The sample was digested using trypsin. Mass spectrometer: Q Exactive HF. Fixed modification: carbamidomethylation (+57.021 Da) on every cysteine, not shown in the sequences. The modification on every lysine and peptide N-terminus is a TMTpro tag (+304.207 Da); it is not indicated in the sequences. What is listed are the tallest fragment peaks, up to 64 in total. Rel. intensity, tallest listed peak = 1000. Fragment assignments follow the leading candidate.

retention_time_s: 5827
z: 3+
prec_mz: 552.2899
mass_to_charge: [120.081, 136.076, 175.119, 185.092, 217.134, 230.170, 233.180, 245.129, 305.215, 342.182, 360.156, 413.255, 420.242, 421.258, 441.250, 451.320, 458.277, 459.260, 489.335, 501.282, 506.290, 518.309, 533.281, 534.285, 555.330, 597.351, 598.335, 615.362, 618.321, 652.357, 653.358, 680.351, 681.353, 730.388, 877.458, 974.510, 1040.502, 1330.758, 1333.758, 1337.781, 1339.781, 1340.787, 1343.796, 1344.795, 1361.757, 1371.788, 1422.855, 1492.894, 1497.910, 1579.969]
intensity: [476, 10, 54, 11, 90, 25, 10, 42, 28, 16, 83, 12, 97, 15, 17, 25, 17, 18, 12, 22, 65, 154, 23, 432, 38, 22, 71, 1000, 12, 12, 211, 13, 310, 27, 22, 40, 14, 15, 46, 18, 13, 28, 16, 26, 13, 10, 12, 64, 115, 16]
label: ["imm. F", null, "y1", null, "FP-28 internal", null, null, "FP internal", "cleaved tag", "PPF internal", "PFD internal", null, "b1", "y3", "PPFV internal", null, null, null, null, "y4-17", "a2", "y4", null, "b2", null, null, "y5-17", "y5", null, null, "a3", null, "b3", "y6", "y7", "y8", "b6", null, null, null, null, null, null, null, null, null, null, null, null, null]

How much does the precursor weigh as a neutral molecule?
From (m/z − 1.00728) × 3 we get 1653.848 Da.

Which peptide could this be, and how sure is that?
DNFPFDPPFVR
Match confidence: firm